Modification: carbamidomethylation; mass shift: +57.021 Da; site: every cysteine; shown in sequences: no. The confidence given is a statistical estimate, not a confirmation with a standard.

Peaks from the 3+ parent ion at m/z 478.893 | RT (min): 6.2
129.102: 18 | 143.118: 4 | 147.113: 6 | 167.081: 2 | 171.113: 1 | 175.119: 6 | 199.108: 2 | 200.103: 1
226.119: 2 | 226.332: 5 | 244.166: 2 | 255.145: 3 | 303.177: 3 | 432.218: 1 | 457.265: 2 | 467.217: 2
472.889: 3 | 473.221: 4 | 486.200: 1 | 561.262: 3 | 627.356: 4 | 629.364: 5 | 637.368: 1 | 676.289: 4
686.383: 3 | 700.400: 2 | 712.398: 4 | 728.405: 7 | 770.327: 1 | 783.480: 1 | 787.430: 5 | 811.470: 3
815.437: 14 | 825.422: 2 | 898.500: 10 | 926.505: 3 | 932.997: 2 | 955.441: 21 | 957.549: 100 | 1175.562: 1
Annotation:
m/z 175.119: y1
m/z 303.177: y2
m/z 432.218: y3
m/z 561.262: y4
m/z 676.289: y5
m/z 1175.562: y9
m/z 486.200: b4-NH3
m/z 472.889: precursor-H2O³⁺
m/z 473.221: precursor-NH3³⁺
Interpretation: QMKDKQDEEQR
How sure: 90%
Intensity explained: 10%
Precursor neutral mass: 1433.657 Da

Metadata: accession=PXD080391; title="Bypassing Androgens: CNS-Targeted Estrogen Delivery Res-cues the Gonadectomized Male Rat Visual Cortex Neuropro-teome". The sample comes from Rattus norvegicus. Sample conditions: strain: Brown Norway; material: visual cortex. The digesting enzyme was trypsin. The data come from Orbitrap Exploris 480.